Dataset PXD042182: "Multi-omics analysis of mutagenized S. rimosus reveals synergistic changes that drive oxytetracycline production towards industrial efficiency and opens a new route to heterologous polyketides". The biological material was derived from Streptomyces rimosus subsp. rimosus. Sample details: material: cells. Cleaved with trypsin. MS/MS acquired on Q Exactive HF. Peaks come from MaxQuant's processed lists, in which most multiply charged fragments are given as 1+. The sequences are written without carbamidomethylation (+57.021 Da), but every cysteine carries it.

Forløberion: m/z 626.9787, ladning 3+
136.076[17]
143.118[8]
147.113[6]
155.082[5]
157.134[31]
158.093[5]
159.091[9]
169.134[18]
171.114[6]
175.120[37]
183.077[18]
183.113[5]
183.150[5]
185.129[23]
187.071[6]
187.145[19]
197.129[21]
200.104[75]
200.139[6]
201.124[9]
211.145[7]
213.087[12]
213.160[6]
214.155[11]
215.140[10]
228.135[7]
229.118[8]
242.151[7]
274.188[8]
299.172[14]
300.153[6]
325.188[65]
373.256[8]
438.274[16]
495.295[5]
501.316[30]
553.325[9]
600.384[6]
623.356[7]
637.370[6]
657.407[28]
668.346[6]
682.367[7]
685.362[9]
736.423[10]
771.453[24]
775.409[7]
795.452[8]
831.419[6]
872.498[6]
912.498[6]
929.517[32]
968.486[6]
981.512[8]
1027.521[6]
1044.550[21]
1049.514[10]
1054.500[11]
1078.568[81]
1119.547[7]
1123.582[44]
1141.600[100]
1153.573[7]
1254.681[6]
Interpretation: ALADLDSDPGELEQHLR
How sure: good
Modified residues: none
Chemical formula: C79H127N23O30
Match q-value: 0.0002
Taxon: Streptomyces rimosus
Observed mass: 1877.914 Da
Residues the ladder does not order: A1-L2, A3-D8, G10-E11, Q14-L16
Peak assignments:
157.134  a2
158.093  y1-NH3
175.120  y1
185.129  b2
553.325  y4
682.367  y5
795.452  y6
981.512  y8
1078.568  y9